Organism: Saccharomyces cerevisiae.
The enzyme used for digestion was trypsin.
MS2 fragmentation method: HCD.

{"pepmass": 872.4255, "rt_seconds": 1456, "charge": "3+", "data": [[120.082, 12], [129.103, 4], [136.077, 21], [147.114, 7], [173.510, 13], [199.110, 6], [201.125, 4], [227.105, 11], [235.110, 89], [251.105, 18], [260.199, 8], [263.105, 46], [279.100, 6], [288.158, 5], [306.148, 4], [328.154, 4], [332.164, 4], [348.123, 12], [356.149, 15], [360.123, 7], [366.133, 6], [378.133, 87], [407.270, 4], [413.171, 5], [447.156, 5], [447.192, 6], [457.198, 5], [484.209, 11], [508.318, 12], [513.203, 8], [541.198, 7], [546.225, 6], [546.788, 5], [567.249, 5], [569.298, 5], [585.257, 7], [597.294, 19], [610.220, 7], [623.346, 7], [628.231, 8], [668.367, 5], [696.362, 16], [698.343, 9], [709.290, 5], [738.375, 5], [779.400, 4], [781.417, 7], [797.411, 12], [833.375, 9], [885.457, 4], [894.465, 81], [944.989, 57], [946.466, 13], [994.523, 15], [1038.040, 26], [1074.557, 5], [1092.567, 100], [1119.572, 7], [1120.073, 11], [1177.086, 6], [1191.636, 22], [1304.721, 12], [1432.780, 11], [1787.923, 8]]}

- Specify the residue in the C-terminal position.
  Lysine, written K.

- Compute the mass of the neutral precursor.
  2614.255 Da [(m/z − 1.00728) × 3].

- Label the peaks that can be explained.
  y1	147.114
y2	260.199
y3	407.270
y4	508.318
y5	623.346
y6	738.375
y9	1092.567
y9²⁺	546.788
y10	1191.636
y11	1304.721
y13	1432.780
y14²⁺	781.417
y16	1787.923
y16²⁺	894.465
y17²⁺	944.989
y18²⁺	994.523
y19²⁺	1038.040
y20²⁺	1119.572
y21²⁺	1177.086
b2	263.105
b3	378.133
b4	541.198
b5	628.231
y1-H2O	129.103
y9-H2O	1074.557
y16-H2O²⁺	885.457
b3-H2O	360.123
b5-H2O	610.220
b6-H2O	709.290
a2	235.110
a4	513.203
int. TP	199.110
int. VT	201.125
int. PE	227.105
int. YS	251.105
int. DY	279.100
int. SVT	288.158
int. TPE	328.154
int. DYS-H2O	348.123
int. PEE	356.149
int. DYS	366.133
int. PEEG	413.171
int. TPEE	457.198
int. PEEGA	484.209
int. PEKDD	585.257
int. PEEGAL	597.294
imm(F)	120.082
imm(Y)	136.077
y20²⁺ 13C	1120.073

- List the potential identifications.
  DFDYSVTPEEGALVPEKDDTFLK
Confidence in the match: secure

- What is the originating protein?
  Oxysterol-binding protein homolog 4 (KES1, P35844), residues 364 to 386.

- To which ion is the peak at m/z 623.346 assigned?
  What appears at m/z 623.346 is y5, namely the last 5 residues (DTFLK), charge 1+.